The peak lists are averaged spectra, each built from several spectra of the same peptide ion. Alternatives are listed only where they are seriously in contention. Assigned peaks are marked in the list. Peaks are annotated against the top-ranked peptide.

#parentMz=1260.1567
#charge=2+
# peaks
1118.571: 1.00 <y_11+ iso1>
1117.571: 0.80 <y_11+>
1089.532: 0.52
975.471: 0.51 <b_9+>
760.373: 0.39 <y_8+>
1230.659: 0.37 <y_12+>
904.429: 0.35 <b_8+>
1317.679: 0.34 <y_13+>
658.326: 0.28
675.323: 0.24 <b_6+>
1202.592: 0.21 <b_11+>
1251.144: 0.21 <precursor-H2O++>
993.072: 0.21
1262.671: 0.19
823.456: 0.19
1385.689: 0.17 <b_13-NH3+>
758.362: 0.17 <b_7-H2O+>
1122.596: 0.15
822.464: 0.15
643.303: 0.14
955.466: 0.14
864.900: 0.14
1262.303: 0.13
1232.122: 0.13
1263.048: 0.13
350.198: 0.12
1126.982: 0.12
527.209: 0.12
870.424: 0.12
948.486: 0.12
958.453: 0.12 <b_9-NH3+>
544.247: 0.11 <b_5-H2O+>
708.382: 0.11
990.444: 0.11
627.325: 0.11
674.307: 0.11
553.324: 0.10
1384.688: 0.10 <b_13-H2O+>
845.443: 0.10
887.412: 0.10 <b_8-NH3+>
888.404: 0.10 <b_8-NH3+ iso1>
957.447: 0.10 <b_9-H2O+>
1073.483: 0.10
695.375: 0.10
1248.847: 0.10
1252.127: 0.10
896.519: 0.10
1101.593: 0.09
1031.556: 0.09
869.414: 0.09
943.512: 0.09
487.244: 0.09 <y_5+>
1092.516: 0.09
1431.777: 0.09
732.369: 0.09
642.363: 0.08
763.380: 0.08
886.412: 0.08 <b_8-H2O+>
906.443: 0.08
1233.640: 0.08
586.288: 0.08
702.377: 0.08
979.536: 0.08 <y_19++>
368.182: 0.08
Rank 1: MELSTLTQANISLPFITATADGPK
Confidence: highly likely
Modified residues: none
Elemental formula: C111H183N27O37S
Monoisotopic mass: 2518.2989 Da
Share of listed intensity explained: 51%
Bond coverage: 9 of 23
Residues the ladder does not order: M1-T5, T7-Q8, N10-I11, P14-I16, T17-T19, A20-K24

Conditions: Species: Zea mays. Precursor fragmentation: CID.